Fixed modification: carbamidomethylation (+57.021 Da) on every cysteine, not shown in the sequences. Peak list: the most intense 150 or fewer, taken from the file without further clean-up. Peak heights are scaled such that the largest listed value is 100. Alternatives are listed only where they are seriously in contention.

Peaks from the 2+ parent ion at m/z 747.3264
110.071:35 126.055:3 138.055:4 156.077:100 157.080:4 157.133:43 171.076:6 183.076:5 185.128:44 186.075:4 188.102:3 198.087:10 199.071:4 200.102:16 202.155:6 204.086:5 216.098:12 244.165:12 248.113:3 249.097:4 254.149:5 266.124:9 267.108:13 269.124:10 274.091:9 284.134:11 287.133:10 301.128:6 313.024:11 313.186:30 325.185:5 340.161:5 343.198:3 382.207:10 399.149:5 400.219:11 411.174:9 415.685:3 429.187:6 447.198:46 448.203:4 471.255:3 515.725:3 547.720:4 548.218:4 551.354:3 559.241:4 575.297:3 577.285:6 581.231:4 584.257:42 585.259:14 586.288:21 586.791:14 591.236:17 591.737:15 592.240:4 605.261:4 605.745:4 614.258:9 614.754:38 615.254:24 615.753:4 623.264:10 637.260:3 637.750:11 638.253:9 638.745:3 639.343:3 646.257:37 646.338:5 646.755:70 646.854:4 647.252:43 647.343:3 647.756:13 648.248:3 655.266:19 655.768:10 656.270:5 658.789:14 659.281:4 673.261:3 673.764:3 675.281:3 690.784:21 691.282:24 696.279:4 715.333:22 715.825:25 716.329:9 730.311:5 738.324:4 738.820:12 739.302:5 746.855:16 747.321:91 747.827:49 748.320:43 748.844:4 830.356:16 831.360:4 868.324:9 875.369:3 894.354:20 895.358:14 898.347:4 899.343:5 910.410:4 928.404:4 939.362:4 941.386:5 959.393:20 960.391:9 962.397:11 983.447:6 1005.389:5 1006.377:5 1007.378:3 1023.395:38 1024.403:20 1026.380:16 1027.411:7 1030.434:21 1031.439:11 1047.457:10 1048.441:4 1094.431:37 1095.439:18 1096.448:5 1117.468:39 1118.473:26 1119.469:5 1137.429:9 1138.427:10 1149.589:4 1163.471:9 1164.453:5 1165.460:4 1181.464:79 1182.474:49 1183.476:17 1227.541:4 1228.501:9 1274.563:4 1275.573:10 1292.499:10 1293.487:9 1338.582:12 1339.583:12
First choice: LAQSAEM[Oxidation]YHYQH
Confidence: 99%
Also possible: none in contention
Elemental formula: C65H92N18O21S
Source protein: Neural proliferation differentiation and control protein 1 (NPDC1, Q9NQX5)
Residues: 242-253
Protein's organism: Homo sapiens
Measured neutral mass: 1492.638 Da
Residues the ladder does not order: M7-Y8
Peak identities: 156.08 is y1+, 284.13 is y2+, 447.20 is y3+, 584.26 is y4+, 894.35 is y6+, 1023.40 is y7+, 1094.43 is y8+, 547.72 is y8++, 1181.46 is y9+, 591.24 is y9++, 655.27 is y10++, 690.78 is y11++, 185.13 is b2+, 313.19 is b3+, 400.22 is b4+, 471.26 is b5+, 1047.46 is b9+, 1338.58 is b11+, 266.12 is y2-H2O+, 267.11 is y2-NH3+, 429.19 is y3-H2O+, 830.36 is y6-CH4SO+, 959.39 is y7-CH4SO+, 1005.39 is y7-H2O+, 1006.38 is y7-NH3+, 515.73 is y8-CH4SO++, 1117.47 is y9-CH4SO+, 559.24 is y9-CH4SO++, 1292.50 is y10-NH3+, 623.26 is y10-CH4SO++, 646.26 is y10-H2O++, 646.76 is y10-NH3++, 658.79 is y11-CH4SO++, 382.21 is b4-H2O+, 730.31 is b7-NH3+, 1030.43 is b9-NH3+, 157.13 is a2+, 738.32 is p-H2O++, 738.82 is p-NH3++, 747.32 is p++, 188.10 is internal-QS-CO, 198.09 is internal-QS-H2O, 200.10 is internal-AQ, 216.10 is internal-QS, 269.12 is internal-AQS-H2O, 287.13 is internal-AQS, 301.13 is internal-YH, 110.07 is imm(H), 157.08 is y1+ isotope, 448.20 is y3+ isotope, 548.22 is y8++ isotope, 585.26 is y4+ isotope, 591.74 is y9++ isotope, 592.24 is y9++ 2nd isotope, 647.25 is y10-NH3++ isotope, 647.76 is y10-NH3++ 2nd isotope, 655.77 is y10++ isotope, 656.27 is y10++ 2nd isotope, 691.28 is y11++ isotope, 747.83 is p++ isotope, 831.36 is y6-CH4SO+ isotope, 895.36 is y6+ isotope, 960.39 is y7-CH4SO+ isotope, 1007.38 is y7-NH3+ isotope, 1024.40 is y7+ isotope, 1031.44 is b9-NH3+ isotope, 1095.44 is y8+ isotope, 1096.45 is y8+ 2nd isotope, 1118.47 is y9-CH4SO+ isotope, 1119.47 is y9-CH4SO+ 2nd isotope, 1182.47 is y9+ isotope, 1183.48 is y9+ 2nd isotope, 1339.58 is b11+ isotope

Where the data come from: Biological source: Homo sapiens. Fragmentation: HCD.